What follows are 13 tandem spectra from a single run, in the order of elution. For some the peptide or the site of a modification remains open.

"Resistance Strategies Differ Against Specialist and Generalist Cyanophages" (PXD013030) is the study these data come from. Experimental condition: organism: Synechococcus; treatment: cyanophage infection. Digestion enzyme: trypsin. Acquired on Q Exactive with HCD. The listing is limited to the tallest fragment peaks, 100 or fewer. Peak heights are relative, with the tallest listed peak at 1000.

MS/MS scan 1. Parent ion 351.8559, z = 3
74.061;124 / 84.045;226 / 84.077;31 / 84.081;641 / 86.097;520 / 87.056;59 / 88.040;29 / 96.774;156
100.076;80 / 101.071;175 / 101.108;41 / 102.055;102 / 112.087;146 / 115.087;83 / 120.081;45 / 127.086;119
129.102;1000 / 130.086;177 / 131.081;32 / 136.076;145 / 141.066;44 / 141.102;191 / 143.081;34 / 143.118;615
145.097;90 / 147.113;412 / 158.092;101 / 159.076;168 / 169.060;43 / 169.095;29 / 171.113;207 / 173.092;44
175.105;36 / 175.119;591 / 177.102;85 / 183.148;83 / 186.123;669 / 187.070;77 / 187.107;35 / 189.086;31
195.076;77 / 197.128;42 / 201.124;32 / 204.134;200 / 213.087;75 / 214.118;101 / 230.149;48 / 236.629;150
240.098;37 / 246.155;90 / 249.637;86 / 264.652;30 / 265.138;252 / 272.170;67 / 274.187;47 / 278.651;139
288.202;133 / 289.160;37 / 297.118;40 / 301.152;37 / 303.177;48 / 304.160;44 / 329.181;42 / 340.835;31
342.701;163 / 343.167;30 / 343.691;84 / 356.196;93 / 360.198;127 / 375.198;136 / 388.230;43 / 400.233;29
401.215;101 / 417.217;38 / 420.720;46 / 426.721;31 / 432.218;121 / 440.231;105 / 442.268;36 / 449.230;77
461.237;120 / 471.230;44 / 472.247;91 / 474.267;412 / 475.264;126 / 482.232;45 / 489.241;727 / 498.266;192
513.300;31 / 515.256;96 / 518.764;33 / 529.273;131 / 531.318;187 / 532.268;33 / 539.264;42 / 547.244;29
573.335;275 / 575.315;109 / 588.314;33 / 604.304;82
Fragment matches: y1 at 175.119 | y2 at 304.160 | y3 at 401.215 | y4 at 498.266 | y4^2 at 249.637 | y6^2 at 356.196 | y7^2 at 420.720 | b2 at 343.167 | b4^2 at 278.651 | b7^2 at 440.231 | y1-17 at 158.092 | b4-17 at 539.264 | immonium E-18 at 84.045 | immonium E at 102.055 | immonium R-17 at 112.087
Top hit: [Carbamidomethyl]-REGRPPER [25%] or RE[Carbamidomethyl]GRPPER [10%]
Too few site-determining ions to place the modification firmly.

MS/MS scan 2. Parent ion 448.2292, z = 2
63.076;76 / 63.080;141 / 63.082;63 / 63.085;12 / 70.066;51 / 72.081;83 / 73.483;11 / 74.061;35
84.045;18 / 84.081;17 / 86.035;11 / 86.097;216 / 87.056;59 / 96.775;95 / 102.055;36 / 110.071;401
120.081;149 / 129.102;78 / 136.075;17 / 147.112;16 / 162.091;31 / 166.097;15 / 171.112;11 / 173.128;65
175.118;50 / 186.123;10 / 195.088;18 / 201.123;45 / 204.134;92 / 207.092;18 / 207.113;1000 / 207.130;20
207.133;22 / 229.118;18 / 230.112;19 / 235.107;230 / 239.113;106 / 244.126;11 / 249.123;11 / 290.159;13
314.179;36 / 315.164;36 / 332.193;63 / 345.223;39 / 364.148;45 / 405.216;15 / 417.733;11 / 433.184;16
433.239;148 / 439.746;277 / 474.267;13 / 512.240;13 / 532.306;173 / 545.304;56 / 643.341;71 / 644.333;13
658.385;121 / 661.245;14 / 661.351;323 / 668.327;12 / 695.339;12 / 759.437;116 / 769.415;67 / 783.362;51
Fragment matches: y1 at 147.112 | y2 at 204.134 | y3 at 332.193 | y4 at 433.239 | y5 at 532.306 | y6 at 661.351 | b2 at 235.107 | b3 at 364.148 | y1-18 at 129.102 | y2-18 at 186.123 | y3-18 at 314.179 | y3-17 at 315.164 | y6-18 at 643.341 | a2 at 207.113 | internal VT-28 at 173.128 | internal VT at 201.123 | internal EV at 229.118 | internal TQ at 230.112 | immonium V at 72.081 | immonium T at 74.061 | immonium E-18 at 84.045 | immonium K-17 at 84.081 | immonium E at 102.055 | immonium F at 120.081
Top hit: SFEVTQGK [99%]

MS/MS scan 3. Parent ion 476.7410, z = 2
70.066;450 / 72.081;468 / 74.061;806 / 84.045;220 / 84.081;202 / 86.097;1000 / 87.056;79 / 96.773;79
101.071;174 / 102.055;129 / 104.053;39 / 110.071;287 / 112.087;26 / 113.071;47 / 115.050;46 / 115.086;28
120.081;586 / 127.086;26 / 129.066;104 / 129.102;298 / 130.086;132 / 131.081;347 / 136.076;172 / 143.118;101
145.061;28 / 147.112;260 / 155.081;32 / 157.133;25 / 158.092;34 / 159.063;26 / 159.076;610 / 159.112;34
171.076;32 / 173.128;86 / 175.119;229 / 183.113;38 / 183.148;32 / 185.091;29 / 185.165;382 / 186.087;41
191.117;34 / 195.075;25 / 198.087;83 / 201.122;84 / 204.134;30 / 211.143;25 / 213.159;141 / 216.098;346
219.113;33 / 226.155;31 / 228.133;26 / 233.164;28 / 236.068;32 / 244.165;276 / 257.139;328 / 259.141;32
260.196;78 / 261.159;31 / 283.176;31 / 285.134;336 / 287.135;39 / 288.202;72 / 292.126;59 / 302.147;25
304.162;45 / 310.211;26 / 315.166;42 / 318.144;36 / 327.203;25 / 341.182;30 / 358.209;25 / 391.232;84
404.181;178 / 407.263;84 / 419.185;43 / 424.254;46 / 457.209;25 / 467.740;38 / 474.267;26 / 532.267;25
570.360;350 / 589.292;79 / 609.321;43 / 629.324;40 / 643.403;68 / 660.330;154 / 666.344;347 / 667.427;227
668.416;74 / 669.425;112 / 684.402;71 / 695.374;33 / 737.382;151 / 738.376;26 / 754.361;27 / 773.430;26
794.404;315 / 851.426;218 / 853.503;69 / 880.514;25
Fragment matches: y1 at 147.112 | y2 at 260.196 | y3 at 407.263 | y5 at 609.321 | y6 at 666.344 | y7 at 737.382 | y8 at 794.404 | y9 at 851.426 | b2 at 159.076 | b3 at 216.098 | b4 at 287.135 | y1-18 at 129.102 | y1-17 at 130.086 | b3-18 at 198.087 | a1 at 74.061 | a2 at 131.081 | a4 at 259.141 | parent-18^2 at 467.740 | internal GG-28 at 87.056 | internal GA-28 at 101.071 | internal GG at 115.050 | internal GA at 129.066 | internal GS at 145.061 | internal GGA at 186.087 | internal FL-28 at 233.164 | internal FL at 261.159 | immonium K-17 at 84.081 | immonium L/I at 86.097 | immonium F at 120.081
Top hit: TGGAGSDFLK [99%]

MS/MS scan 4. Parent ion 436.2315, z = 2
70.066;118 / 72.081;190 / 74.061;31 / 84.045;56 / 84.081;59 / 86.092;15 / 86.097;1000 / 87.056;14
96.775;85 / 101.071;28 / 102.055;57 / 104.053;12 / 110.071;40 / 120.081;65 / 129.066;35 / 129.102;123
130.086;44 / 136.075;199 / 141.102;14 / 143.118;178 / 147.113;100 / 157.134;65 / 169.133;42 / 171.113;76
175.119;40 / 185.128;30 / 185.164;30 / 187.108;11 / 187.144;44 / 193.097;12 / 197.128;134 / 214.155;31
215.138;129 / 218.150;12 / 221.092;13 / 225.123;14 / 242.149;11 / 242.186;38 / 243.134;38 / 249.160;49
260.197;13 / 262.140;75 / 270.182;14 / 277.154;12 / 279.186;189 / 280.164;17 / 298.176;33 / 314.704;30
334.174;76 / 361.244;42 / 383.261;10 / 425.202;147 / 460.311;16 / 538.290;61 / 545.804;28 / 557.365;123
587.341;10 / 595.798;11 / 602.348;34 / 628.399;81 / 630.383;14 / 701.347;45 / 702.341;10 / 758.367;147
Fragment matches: y1 at 147.113 | y2 at 262.140 | y3 at 425.202 | y4 at 538.290 | y5 at 701.347 | y6 at 758.367 | b2 at 171.113 | b3 at 334.174 | y1-18 at 129.102 | y1-17 at 130.086 | a2 at 143.118 | internal GY-28 at 193.097 | internal GY at 221.092 | internal YI-28 at 249.160 | internal YI at 277.154 | immonium K-17 at 84.081 | immonium L/I at 86.097 | immonium Y at 136.075
Top hit: LGYIYDK [99%]

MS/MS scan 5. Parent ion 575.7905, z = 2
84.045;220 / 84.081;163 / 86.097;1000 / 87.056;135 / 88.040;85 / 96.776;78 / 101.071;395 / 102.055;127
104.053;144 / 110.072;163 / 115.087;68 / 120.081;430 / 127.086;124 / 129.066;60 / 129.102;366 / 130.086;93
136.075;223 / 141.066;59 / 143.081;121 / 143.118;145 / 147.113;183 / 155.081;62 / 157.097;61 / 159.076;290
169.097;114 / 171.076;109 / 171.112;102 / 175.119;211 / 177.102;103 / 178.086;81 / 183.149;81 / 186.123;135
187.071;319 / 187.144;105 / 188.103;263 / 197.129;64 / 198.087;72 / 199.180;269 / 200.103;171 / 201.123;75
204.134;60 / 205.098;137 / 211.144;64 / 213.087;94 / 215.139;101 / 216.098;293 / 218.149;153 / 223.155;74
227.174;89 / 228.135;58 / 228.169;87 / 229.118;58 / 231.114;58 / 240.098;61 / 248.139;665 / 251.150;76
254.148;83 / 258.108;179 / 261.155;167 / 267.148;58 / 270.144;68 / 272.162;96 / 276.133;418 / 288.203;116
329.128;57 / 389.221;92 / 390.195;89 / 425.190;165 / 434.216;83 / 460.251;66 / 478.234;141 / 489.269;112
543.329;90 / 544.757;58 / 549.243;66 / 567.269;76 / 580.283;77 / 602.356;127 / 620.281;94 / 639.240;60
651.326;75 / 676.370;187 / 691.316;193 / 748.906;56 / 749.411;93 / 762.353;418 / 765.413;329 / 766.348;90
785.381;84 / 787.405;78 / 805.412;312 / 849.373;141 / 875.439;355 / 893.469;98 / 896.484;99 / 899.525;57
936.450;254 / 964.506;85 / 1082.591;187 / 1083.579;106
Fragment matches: y1 at 175.119 | y3 at 434.216 | y4 at 549.243 | y5 at 620.281 | y6 at 691.316 | y7 at 762.353 | y8 at 875.439 | b1 at 129.066 | b2 at 276.133 | b3 at 389.221 | b4 at 460.251 | a1 at 101.071 | a2 at 248.139 | parent-17^2 at 567.269 | internal AAD at 258.108 | immonium L/I at 86.097 | immonium D at 88.040 | immonium F at 120.081
Top hit: [Carbamidomethyl]-AFIAAADVC[Carbamidomethyl]R [85%]

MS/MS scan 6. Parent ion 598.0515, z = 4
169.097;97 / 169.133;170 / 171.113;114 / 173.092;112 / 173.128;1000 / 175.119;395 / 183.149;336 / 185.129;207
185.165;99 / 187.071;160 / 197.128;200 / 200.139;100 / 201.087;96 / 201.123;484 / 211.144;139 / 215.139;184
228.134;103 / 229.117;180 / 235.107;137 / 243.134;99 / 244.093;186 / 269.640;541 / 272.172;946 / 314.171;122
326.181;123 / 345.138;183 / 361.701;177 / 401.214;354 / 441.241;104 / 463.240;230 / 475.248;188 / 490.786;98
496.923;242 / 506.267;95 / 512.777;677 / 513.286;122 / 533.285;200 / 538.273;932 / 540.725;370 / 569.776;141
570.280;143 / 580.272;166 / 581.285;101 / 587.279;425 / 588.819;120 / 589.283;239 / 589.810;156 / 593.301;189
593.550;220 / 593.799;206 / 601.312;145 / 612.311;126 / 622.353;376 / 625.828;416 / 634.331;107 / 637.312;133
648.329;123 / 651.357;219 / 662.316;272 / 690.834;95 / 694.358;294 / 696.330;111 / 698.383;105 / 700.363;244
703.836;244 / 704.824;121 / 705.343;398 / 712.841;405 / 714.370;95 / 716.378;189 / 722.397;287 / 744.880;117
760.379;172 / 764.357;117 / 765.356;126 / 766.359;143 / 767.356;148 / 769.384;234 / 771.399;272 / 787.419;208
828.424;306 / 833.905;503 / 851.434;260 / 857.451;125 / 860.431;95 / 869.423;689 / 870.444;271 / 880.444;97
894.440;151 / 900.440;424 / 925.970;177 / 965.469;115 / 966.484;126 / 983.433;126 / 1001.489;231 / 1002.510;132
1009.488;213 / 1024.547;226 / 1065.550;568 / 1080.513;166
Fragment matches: y1 at 175.119 | y2 at 272.172 | y3 at 401.214 | y4 at 538.273 | y4^2 at 269.640 | y5 at 651.357 | y5^2 at 326.181 | y6 at 722.397 | y6^2 at 361.701 | y7 at 851.434 | y9^2 at 533.285 | y11^2 at 625.828 | y12^2 at 694.358 | y12^3 at 463.240 | y13^2 at 744.880 | y13^3 at 496.923 | y16^3 at 601.312 | b5 at 587.279 | b6 at 700.363 | b7 at 771.399 | b8 at 900.440 | b9 at 1001.489 | b10^2 at 569.776 | b12^2 at 662.316 | b13^2 at 712.841 | b14^2 at 769.384 | b15^2 at 833.905 | b16^2 at 869.423 | b17^2 at 925.970 | y5-17 at 634.331 | b11-18^2 at 589.283 | b13-18^2 at 703.836 | b14-18^2 at 760.379 | parent-18^4 at 593.301 | parent-17^4 at 593.550 | internal AE-28 at 173.092 | internal LA at 185.129 | internal TL-18 at 197.128 | internal AE at 201.087 | internal VE-28 at 201.123 | internal TL at 215.139 | internal VE at 229.117 | internal LE at 243.134 | internal LAE at 314.171 | b10^2 iso1 at 570.280 | parent-17^4 iso1 at 593.799
Top hit: SRVEDLAETHGQTLEALHEPR as its M+1 isotope [99%]

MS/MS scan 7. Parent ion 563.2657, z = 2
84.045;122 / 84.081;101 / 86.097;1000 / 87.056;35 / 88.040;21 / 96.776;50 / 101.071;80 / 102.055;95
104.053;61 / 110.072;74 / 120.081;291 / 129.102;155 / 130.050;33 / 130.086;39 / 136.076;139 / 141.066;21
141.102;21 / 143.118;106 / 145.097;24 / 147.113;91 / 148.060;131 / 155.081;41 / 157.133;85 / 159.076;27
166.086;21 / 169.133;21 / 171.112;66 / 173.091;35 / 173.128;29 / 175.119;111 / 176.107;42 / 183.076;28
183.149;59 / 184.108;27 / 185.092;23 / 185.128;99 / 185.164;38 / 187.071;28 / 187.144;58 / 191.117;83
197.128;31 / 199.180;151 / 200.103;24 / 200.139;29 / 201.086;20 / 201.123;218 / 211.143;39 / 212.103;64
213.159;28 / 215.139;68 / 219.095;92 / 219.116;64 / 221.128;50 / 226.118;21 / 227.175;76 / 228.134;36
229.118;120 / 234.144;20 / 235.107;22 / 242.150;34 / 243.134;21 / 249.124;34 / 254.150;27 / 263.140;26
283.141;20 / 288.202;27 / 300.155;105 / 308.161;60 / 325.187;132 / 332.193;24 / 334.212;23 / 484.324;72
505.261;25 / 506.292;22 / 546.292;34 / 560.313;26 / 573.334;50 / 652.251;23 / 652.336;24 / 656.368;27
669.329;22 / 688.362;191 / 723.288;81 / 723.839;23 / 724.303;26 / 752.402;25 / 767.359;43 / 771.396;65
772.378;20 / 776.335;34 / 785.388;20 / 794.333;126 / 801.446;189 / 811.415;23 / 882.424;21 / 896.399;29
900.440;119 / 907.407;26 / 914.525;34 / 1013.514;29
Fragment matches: y1 at 147.113 | y2 at 234.144 | y5 at 505.261 | y6 at 652.336 | y7 at 767.359 | y8 at 896.399 | b2 at 229.118 | y1-18 at 129.102 | y1-17 at 130.086 | a1 at 88.040 | a2 at 201.123 | immonium E-18 at 84.045 | immonium K-17 at 84.081 | immonium L/I at 86.097 | immonium E at 102.055 | immonium F at 120.081
Top hit: DLEDFGDVSK as its M+1 isotope [70%]

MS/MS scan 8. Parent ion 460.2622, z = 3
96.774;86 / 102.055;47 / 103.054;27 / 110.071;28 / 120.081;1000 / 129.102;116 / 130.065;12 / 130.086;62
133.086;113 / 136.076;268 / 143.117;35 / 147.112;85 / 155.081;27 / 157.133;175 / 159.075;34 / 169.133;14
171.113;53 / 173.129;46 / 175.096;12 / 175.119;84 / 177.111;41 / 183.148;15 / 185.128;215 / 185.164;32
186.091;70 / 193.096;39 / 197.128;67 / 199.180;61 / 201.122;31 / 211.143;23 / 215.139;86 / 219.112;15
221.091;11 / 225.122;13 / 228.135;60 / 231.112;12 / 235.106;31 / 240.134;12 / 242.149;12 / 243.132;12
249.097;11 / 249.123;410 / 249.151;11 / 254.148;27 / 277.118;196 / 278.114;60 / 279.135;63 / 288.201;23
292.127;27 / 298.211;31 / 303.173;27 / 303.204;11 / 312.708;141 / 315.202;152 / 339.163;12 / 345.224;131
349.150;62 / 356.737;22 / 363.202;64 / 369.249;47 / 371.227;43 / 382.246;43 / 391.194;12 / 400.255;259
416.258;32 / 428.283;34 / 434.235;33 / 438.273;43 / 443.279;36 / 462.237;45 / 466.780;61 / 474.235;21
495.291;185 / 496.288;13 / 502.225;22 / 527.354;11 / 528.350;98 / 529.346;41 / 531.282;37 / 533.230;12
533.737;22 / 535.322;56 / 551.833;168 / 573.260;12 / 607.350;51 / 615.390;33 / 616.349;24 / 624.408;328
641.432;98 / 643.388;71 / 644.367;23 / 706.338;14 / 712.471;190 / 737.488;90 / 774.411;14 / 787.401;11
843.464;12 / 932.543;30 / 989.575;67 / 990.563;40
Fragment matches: y1 at 147.112 | y3 at 303.204 | y4 at 400.255 | y5 at 528.350 | y6 at 641.432 | y7 at 712.471 | y7^2 at 356.737 | y8^2 at 438.273 | y9^2 at 466.780 | y10 at 989.575 | y10^2 at 495.291 | y11^2 at 551.833 | y12^2 at 616.349 | b2 at 277.118 | y1-18 at 129.102 | y1-17 at 130.086 | y4-18 at 382.246 | y6-17 at 624.408 | y6-17^2 at 312.708 | y12-18^2 at 607.350 | a2 at 249.123 | internal LG-28 at 143.117 | internal PG at 155.081 | internal AL-28 at 157.133 | internal LG at 171.113 | internal AL at 185.128 | internal GY-28 at 193.096 | internal EL-28 at 215.139 | internal GY at 221.091 | internal EL-18 at 225.122 | internal LGG at 228.135 | internal YA at 235.106 | internal EL at 243.132 | internal PGV at 254.148 | internal GGY at 278.114 | internal GYA at 292.127 | internal GGYA at 349.150 | internal LGGY at 391.194 | immonium E at 102.055 | immonium F at 120.081 | immonium Y at 136.076
Top hit: FELGGYALKPGVK [75%]

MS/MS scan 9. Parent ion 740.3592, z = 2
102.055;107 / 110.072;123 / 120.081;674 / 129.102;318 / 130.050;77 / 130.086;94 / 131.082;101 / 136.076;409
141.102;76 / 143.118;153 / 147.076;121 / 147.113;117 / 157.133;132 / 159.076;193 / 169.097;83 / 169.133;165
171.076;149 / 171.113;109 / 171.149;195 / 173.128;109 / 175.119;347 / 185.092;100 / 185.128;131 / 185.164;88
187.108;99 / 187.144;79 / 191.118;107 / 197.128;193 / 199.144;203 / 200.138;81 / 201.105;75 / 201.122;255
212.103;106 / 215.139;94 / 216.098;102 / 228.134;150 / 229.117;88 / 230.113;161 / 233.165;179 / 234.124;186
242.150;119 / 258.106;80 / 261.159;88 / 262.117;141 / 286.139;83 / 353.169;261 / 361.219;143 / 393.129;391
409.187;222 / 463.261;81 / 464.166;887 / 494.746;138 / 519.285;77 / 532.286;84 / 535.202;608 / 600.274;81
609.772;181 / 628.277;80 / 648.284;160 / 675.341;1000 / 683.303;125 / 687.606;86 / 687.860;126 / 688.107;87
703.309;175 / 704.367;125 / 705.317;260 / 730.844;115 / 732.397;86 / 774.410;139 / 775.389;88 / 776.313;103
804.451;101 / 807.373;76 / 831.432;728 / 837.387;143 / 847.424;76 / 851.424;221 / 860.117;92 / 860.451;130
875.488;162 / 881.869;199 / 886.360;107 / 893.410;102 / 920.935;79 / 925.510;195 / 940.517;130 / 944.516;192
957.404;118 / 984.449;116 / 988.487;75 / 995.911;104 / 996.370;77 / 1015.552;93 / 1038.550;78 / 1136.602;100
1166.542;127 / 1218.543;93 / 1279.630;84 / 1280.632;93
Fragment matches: y1 at 175.119 | y3 at 361.219 | y6 at 704.367 | y7 at 851.424 | y8 at 988.487 | y8^2 at 494.746 | y10 at 1218.543 | y10^2 at 609.772 | y11^2 at 683.303 | b2 at 261.159 | b5 at 628.277 | a2 at 233.165 | a5 at 600.274 | parent-18^2 at 730.844 | immonium H at 110.072 | immonium F at 120.081
Top hit: LFDDHFDIDSVR as its M+1 isotope [70%]

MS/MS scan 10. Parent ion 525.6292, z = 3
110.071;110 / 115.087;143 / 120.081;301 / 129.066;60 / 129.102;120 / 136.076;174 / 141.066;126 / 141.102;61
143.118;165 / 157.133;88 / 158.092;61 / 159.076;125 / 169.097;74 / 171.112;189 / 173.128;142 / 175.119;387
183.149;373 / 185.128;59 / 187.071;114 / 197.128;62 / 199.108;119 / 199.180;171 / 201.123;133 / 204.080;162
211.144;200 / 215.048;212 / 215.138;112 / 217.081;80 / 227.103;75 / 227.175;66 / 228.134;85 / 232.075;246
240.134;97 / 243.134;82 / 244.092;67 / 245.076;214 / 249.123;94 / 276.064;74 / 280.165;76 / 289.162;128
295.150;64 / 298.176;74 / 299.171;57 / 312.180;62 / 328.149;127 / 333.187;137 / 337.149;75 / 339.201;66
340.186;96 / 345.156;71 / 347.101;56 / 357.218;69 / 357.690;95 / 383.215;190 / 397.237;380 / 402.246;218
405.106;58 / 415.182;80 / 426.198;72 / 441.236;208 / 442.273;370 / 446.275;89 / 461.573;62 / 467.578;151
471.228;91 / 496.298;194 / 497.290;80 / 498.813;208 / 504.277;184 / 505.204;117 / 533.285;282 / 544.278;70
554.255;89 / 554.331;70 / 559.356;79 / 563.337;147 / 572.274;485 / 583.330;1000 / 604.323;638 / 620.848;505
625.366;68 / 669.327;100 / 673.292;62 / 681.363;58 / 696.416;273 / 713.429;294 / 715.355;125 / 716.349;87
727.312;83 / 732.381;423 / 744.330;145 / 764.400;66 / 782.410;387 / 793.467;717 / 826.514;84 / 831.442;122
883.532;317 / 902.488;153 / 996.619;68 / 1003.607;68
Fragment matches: y1 at 175.119 | y2 at 312.180 | y3 at 383.215 | y4 at 496.298 | y5 at 583.330 | y6 at 696.416 | y7 at 793.467 | y7^2 at 397.237 | y9 at 1003.607 | b2 at 199.108 | b3 at 328.149 | b4 at 441.236 | b5 at 572.274 | b6 at 669.327 | b7 at 782.410 | y1-17 at 158.092 | y2-17 at 295.150 | b7-18 at 764.400 | a2 at 171.112 | a5 at 544.278 | internal PIS-18 at 280.165 | internal PIS at 298.176 | internal PEL at 340.186 | internal PELM at 471.228 | internal PELMPL at 681.363 | immonium H at 110.071
Top hit: TPELMPLPISLAHR [99%]

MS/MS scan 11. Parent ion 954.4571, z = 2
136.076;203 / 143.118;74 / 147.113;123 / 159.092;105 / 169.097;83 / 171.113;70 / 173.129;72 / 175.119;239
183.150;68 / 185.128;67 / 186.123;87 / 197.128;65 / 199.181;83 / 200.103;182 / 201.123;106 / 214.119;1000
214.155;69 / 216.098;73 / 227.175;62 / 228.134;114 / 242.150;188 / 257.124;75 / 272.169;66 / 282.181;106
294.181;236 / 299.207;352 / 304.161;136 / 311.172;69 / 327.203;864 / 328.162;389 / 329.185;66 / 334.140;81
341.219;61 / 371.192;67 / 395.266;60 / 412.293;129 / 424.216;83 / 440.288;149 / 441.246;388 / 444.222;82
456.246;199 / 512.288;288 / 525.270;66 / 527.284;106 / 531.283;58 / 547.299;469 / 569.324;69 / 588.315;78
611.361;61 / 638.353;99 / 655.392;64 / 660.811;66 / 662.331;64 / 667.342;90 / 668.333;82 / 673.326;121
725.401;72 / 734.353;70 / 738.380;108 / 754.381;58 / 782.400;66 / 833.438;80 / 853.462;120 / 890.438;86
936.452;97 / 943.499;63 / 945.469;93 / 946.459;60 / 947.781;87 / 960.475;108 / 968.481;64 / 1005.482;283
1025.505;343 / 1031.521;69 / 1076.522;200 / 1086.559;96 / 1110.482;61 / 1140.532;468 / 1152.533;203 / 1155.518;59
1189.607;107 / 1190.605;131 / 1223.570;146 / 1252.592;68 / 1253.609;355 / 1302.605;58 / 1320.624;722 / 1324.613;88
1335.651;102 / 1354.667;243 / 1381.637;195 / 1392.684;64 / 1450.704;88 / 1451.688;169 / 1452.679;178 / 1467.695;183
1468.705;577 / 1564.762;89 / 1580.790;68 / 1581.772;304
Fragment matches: y1 at 175.119 | y5 at 547.299 | y6 at 662.331 | y8 at 890.438 | y10 at 1152.533 | y11 at 1223.570 | y12 at 1324.613 | y13 at 1381.637 | y14 at 1452.679 | b2 at 214.119 | b3 at 327.203 | b4 at 456.246 | b5 at 527.284 | b7-18 at 667.342 | b8-18 at 738.380 | a2 at 186.123 | a3 at 299.207 | internal AFD at 334.140 | internal GIEA at 371.192
Top hit: [Carbamidomethyl]-VGIEAGTAFDDLDPAGFR [70%]

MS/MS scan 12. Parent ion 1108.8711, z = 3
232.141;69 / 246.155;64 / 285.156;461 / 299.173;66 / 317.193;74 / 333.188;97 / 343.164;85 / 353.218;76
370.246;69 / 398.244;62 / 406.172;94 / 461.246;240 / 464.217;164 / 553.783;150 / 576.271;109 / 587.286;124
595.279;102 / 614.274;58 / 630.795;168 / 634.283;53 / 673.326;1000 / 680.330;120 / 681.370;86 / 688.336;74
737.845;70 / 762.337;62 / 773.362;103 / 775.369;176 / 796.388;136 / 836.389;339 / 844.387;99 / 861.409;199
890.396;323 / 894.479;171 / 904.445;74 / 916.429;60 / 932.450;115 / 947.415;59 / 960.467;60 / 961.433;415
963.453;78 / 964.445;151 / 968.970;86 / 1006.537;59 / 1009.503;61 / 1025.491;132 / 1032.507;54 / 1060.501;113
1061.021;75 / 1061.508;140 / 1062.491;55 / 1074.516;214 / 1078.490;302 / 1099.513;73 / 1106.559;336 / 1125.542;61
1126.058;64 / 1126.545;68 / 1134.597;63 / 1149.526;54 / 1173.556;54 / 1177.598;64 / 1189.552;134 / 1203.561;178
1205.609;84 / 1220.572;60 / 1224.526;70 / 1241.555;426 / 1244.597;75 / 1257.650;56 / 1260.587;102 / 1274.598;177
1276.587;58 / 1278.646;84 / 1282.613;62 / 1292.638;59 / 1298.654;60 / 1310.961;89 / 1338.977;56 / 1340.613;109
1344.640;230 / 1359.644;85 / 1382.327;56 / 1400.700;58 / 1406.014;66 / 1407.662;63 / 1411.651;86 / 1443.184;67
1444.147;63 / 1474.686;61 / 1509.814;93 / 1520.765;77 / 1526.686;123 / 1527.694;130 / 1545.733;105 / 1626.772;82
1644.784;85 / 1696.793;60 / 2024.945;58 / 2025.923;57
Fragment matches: y2 at 246.155 | y3 at 317.193 | y7 at 688.336 | y8 at 775.369 | y9 at 890.396 | y10 at 961.433 | y11 at 1074.516 | y12 at 1203.561 | y13 at 1274.598 | b6 at 681.370 | b7 at 796.388 | b9 at 1006.537 | b10 at 1134.597 | b11 at 1205.609 | b12 at 1292.638 | b13 at 1407.662 | b14 at 1520.765 | b17^2 at 904.445 | b18^2 at 968.970 | b19^2 at 1025.491 | b20^2 at 1061.021 | b21^2 at 1125.542 | b18-17^2 at 960.467 | b22-17^2 at 1173.556 | internal AAAA at 285.156
Top hit: DAPQRLDPLQASDLSAEELAELADSNDAAAAR as its M+1 isotope [99%]

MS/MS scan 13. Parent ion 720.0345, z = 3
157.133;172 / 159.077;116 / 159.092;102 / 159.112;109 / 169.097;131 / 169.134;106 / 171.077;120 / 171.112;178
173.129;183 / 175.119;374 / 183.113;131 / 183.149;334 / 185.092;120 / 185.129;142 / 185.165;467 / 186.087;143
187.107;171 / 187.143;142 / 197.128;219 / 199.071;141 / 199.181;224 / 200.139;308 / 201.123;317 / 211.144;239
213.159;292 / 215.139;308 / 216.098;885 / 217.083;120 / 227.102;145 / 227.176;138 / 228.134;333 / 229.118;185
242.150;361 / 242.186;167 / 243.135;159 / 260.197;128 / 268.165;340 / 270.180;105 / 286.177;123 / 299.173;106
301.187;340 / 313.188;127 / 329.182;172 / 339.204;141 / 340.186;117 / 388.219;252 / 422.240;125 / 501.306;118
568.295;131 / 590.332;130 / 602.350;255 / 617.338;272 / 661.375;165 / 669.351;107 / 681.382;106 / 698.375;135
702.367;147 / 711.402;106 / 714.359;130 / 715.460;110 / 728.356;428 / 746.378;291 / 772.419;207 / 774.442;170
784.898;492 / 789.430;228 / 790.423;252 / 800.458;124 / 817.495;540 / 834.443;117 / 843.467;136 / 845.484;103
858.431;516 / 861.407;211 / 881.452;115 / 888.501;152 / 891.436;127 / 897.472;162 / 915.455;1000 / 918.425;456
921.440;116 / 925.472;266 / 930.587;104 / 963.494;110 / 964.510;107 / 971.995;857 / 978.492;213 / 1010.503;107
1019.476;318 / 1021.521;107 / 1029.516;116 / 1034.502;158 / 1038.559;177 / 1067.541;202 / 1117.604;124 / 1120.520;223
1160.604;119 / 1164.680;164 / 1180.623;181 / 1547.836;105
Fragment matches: no ion series assigned
Top hit: unassigned